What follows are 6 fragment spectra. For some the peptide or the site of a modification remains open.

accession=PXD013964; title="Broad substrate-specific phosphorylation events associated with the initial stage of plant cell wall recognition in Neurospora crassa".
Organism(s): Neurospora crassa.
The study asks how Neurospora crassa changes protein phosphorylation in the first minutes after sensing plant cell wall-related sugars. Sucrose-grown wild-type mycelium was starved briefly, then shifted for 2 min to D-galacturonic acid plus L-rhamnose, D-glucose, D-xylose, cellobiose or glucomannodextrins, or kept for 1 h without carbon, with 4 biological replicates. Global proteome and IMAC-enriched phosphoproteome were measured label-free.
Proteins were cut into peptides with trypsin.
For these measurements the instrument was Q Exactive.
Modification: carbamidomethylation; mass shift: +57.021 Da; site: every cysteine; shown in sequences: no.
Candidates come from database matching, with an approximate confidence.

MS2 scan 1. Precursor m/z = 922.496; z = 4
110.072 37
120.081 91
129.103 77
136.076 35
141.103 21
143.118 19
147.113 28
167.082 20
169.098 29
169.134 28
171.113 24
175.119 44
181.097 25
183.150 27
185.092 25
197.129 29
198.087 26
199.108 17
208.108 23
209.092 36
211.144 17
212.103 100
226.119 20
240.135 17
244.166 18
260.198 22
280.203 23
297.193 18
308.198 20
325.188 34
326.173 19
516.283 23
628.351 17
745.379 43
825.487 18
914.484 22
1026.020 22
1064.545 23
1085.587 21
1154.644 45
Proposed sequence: QPPPLITSLQSAGLET(ph)PNLPVSVLPAKLPSEGDLK, 0.25 / QPPPLITS(ph)LQSAGLETPNLPVSVLPAKLPSEGDLK, 0.15 / QPPPLITSLQS(ph)AGLETPNLPVSVLPAKLPSEGDLK, 0.10 / QPPPLIT(ph)SLQSAGLETPNLPVSVLPAKLPSEGDLK, 0.10
Labelled peaks for the first candidate:
mz,ion
147.113,y(1)
260.198,y(2)
745.379,y(7)
1154.644,y(11)
825.487,y(16)++
226.119,b(2)
129.103,y(1)-H2O
208.108,b(2)-H2O
209.092,b(2)-NH3
516.283,b(5)-NH3
297.193,int(PAK)
308.198,int(PPL)
325.188,int(PNL)

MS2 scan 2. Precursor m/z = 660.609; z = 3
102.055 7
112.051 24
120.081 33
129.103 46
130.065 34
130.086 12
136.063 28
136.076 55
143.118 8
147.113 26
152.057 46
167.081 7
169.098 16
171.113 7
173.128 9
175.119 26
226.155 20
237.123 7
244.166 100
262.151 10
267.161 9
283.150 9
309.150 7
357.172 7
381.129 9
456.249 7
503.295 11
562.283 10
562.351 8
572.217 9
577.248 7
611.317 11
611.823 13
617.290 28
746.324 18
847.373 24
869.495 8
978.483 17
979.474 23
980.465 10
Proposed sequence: SDRDDWS(ph)PGPAVPESER, 0.55 / S(ph)DRDDWSPGPAVPESER, 0.05
Labelled peaks for the first candidate:
mz,ion
175.119,y(1)
617.290,y(5)
309.150,y(5)++
746.324,b(14)-H3PO4++
102.055,immonium E

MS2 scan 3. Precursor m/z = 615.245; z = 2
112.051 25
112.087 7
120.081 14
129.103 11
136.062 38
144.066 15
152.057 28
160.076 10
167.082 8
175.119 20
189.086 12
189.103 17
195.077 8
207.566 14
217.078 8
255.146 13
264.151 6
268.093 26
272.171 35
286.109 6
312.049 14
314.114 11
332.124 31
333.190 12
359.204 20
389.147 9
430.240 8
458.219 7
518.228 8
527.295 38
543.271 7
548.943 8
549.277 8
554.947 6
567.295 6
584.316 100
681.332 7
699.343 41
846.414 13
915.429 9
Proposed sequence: DTS(ph)FDGPASPR, 0.95
Labelled peaks:
mz,ion
175.119,y(1)
272.171,y(2)
359.204,y(3)
430.240,y(4)
527.295,y(5)
264.151,y(5)++
584.316,y(6)
699.343,y(7)
846.414,y(8)
255.146,y(2)-NH3
567.295,y(6)-NH3
681.332,y(7)-H2O
915.429,y(9)-H3PO4
458.219,y(9)-H3PO4++
189.086,a(2)
112.087,immonium R-NH3
120.081,immonium F

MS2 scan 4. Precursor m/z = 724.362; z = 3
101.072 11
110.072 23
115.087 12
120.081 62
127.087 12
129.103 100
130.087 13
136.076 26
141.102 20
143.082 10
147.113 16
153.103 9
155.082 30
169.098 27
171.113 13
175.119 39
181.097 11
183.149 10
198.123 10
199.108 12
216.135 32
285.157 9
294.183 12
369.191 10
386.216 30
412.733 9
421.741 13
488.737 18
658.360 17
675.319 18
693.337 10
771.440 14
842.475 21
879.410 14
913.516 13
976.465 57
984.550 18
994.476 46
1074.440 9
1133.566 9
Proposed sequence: KASVGGSAIAAALPGFGYS(ph)PNR, 0.90
Labelled peaks:
mz,ion
175.119,y(1)
386.216,y(3)
1074.440,y(9)
658.360,b(8)
771.440,b(9)
842.475,b(10)
421.741,b(10)++
913.516,b(11)
984.550,b(12)
369.191,y(3)-NH3
675.319,y(6)-H3PO4
879.410,y(8)-H3PO4
976.465,y(9)-H3PO4
488.737,y(9)-H3PO4++
285.157,b(7)-H2O++
412.733,b(10)-H2O++
115.087,int(AA-CO)
127.087,int(PG-CO)
143.082,int(AA)
155.082,int(PG)
120.081,immonium F
136.076,immonium Y

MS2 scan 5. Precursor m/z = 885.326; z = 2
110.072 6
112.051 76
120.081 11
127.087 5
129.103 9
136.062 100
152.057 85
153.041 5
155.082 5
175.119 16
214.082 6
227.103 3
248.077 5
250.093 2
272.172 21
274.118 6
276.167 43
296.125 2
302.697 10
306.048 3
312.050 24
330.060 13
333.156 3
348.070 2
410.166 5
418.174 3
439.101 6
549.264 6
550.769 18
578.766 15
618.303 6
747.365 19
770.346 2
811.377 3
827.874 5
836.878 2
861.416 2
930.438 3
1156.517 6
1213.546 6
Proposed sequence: SGS(ph)FGPES(ph)NPTSADTR, 0.65 / S(ph)GSFGPES(ph)NPTSADTR, 0.35
Labelled peaks for the first candidate:
mz,ion
175.119,y(1)
276.167,y(2)
549.264,y(5)
747.365,y(7)
861.416,y(8)
930.438,y(9)-H3PO4
1156.517,y(11)-H3PO4
578.766,y(11)-H3PO4++
1213.546,y(12)-H3PO4
214.082,b(3)-H3PO4
418.174,b(5)-H3PO4
120.081,immonium F

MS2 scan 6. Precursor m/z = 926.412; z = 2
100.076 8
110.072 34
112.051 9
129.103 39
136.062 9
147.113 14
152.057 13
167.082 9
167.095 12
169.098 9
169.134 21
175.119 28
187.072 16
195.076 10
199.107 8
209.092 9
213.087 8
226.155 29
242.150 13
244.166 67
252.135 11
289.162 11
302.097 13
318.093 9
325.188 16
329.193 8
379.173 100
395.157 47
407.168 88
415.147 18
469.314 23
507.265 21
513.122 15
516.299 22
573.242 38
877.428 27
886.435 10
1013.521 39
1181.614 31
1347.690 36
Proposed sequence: (pyro)-QTGHPS(ph)PAPSNAQPMIR, 0.90
Labelled peaks:
mz,ion
175.119,y(1)
516.299,y(4)
1013.521,y(9)
507.265,y(9)++
1181.614,y(11)
213.087,b(2)
407.168,b(4)
1347.690,y(13)-H3PO4
195.076,b(2)-H2O
573.242,b(6)-H3PO4
379.173,a(4)
877.428,precursor-H3PO4++
169.098,int(PA)
110.072,immonium H